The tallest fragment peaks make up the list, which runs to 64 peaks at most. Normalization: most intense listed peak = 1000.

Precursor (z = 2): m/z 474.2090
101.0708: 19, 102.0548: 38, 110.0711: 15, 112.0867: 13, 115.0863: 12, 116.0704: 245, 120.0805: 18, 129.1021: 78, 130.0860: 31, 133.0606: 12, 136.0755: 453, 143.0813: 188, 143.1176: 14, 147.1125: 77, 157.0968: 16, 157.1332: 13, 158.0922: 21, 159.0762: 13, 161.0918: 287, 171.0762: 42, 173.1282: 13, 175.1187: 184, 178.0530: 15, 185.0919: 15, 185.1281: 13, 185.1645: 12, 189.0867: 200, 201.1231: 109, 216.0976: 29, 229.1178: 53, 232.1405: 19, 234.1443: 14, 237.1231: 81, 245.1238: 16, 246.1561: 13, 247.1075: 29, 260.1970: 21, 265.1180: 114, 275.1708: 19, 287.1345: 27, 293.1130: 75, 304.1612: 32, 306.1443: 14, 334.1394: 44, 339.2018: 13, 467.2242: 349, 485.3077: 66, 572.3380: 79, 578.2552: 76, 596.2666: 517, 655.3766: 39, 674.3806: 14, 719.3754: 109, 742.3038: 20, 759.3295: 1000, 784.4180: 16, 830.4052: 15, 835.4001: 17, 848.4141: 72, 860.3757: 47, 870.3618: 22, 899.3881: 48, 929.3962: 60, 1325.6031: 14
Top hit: STYEYER
Match probability: 99%
Molecular formula: C41H58N10O16
Calculated monoisotopic mass: 946.4032 Da
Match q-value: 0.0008
Measured neutral mass: 946.403 Da
Order taken from the database: none
Peak annotations: y5 at 759.3295 | y4 at 596.2666 | imm(Y) at 136.0755 | y3 at 467.2242 | a2 at 161.0918 | b2 at 189.0867 | y1 at 175.1187 | internal TY at 265.1180 | internal TY-CO at 237.1231 | y4-H2O at 578.2552 | internal YE at 293.1130 | y6 at 860.3757 | b3-H2O at 334.1394 | b2-H2O at 171.0762 | imm(E) at 102.0548 | y2 at 304.1612 | internal TY-H2O at 247.1075 | y2-NH3 at 287.1345 | y1-NH3 at 158.0922 | y5-NH3 at 742.3038 | imm(R-NH3) at 112.0867

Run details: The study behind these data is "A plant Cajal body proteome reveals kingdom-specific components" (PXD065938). The analysed material came from Nicotiana benthamiana. Experimental condition: material: leaf nuclear fractions and isolated Cajal bodies; extract: fluorescence-activated sorted nuclei and particles, crosslink reversed; method: label-free, Orbitrap Exploris 480, top20 HCD; pooled peak list. The protease here was trypsin. Fragment m/z values are singly charged equivalents where a charge could be assigned, and as recorded otherwise.